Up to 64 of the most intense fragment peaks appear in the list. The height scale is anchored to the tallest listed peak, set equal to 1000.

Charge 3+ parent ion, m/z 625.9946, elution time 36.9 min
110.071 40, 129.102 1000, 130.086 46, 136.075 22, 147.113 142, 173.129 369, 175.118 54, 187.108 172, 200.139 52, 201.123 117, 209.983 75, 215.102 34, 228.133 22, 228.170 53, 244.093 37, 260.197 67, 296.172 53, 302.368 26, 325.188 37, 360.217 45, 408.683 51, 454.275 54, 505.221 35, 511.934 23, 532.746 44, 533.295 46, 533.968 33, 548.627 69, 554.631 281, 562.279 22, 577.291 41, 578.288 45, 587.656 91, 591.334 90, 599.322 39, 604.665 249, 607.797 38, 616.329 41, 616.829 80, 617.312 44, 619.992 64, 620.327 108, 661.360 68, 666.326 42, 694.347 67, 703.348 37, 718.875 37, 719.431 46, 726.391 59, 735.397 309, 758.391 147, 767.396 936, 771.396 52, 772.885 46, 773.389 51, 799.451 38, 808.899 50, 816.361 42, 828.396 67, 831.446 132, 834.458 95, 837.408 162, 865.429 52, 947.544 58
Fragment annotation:
129.102 → y1-H2O
767.396 → y13^2
735.397 → y13-CH4SO^2
554.631 → y14^3
604.665 → precursor-CH4SO^3
187.108 → a2
758.391 → y13-H2O^2
147.113 → y1
831.446 → y14^2
620.327 → precursor-NH3^3
834.458 → y7
587.656 → y15^3
591.334 → y5
661.360 → y11^2
260.197 → y2
619.992 → precursor-H2O^3
947.544 → y8
454.275 → y4
228.170 → internal VK
296.172 → y5^2
865.429 → b15^2
408.683 → b7^2
808.899 → b14^2
719.431 → y6
130.086 → y1-NH3
360.217 → y6^2
816.361 → b7
110.071 → immonium H
718.875 → y12^2
703.348 → b12-NH3^2
325.188 → b3-H2O
215.102 → b2
511.934 → y13^3
ID: DVKPDNM[Oxidation]LLDKHGHLK
Probability correct: 99%
Mods: oxidation on M7; Monoisotopic mass: 1874.9673 Da; Share of listed intensity explained: 71%; Backbone bonds with an ion: 13 of 15; Protein match: Rho-associated protein kinase 2 (ROCK2, O75116); Location: 214-229; Organism: Homo sapiens; Precursor neutral mass: 1874.962 Da; Residues whose order the peaks leave open: N6-M7, G13-H14

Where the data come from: Species: Homo sapiens. Recorded for this sample: material: cultured breast cancer cells. Enzyme used for proteolysis: trypsin. Dissociation method: HCD.